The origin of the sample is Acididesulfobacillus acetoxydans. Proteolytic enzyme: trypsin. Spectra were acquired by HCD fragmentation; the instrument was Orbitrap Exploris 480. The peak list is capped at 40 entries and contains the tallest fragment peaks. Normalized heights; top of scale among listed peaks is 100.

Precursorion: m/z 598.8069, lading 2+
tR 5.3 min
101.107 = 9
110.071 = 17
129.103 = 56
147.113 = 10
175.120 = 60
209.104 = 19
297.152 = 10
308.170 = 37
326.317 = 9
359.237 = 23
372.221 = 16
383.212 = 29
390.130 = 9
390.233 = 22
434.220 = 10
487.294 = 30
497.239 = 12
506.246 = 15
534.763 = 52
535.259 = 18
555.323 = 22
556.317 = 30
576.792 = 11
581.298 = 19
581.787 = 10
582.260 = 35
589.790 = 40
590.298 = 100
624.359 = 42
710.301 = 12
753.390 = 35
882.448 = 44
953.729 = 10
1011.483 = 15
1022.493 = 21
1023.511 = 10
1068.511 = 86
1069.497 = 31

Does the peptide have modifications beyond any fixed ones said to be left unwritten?
No, none to report.

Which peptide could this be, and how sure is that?
* KGEEEHQALR: 99%

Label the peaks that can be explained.
* 101.107 = a1
* 110.071 = imm(H)
* 175.120 = y1
* 297.152 = b3-18
* 359.237 = y3
* 487.294 = y4
* 497.239 = y8-18^2
* 506.246 = y8^2
* 534.763 = y9^2
* 589.790 = precursor-18^2
* 590.298 = precursor-17^2
* 624.359 = y5
* 710.301 = b6
* 753.390 = y6
* 882.448 = y7
* 1011.483 = y8
* 1022.493 = b9
* 1068.511 = y9

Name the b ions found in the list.
b6 and b9.

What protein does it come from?
Polyhydroxyalkanoate synthesis regulator (DEACI_0844, A0A8S0WEJ7), residues 51 to 60.

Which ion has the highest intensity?
Ion precursor-17^2 is the peak at m/z 590.298: the whole peptide after loss of ammonia.

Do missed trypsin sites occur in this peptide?
Yes, 1: after K1.